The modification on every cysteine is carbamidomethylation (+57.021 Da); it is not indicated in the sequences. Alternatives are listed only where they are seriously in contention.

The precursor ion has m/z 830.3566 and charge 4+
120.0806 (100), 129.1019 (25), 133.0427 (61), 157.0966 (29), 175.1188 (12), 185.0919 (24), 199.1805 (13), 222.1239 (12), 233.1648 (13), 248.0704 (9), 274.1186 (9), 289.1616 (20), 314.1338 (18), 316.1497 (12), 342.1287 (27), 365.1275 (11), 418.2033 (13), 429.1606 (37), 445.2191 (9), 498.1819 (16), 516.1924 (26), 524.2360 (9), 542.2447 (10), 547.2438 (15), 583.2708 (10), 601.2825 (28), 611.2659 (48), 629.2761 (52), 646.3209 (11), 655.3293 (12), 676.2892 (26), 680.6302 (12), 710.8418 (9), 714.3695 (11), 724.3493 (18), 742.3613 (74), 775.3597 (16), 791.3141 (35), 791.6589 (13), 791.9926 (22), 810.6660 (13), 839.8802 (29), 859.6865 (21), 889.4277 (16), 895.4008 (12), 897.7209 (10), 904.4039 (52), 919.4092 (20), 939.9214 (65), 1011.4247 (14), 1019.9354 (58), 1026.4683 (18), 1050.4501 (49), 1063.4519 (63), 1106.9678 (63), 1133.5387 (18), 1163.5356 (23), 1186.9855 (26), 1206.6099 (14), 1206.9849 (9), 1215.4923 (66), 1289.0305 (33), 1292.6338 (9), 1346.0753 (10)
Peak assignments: y1 = 175.1188 | y2 = 289.1616 | y3 = 418.2033 | y4 = 547.2438 | y5 = 676.2892 | y6 = 791.3141 | y7 = 919.4092 | y8 = 1050.4501 | y9 = 1163.5356 | y10^2 = 646.3209 | y11^2 = 710.8418 | y12^2 = 775.3597 | y13^2 = 839.8802 | y14^2 = 904.4039 | y15^2 = 939.9214 | y16^2 = 1019.9354 | y17^2 = 1063.4519 | y18^2 = 1106.9678 | y19^2 = 1186.9855 | y19^3 = 791.6589 | y20^2 = 1215.4923 | y20^3 = 810.6660 | y21^2 = 1289.0305 | y21^3 = 859.6865 | b2 = 185.0919 | b3 = 314.1338 | b4 = 429.1606 | b5 = 516.1924 | b6 = 629.2761 | b7 = 742.3613 | b8 = 889.4277 | y14-H2O^2 = 895.4008 | y16-NH3^2 = 1011.4247 | y20-NH3^2 = 1206.9849 | b5-H2O = 498.1819 | b6-H2O = 611.2659 | b7-H2O = 724.3493 | a2 = 157.0966 | a6 = 601.2825 | a7 = 714.3695 | internal CS = 248.0704 | internal DSI = 316.1497 | internal PED = 342.1287 | internal FGC = 365.1275 | internal PEDSI = 542.2447 | internal PEDSII = 655.3293 | imm F = 120.0806 | imm C(cam) = 133.0427 | y19^3 13C = 791.9926
First choice: SPEDSIIFGCSSCAEEEEKIMKDEEENR, probability 0.98
Modifications: only the fixed ones | Formula: C134H212N36O56S3 | Monoisotopic mass: 3317.4010 Da | Error: -1.1 ppm | Intensity explained: 88% | Bond coverage: 26 of 27 | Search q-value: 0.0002 | Protein: Cupin type-1 domain-containing protein (LOC100780895, K7K4G2) | Position in protein: 399-426 | Protein's organism: Glycine max | Measured neutral mass: 3317.397 Da | Residues whose order the peaks leave open: S1-P2

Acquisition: Sample details: organism: Glycine max; material: soybean protein isolate; extract: alkaline extraction, acid precipitation, soluble at pH 7.2, ultrafiltration 3 kDa. Protease used: trypsin. Measured on Orbitrap Exploris 480 (HCD).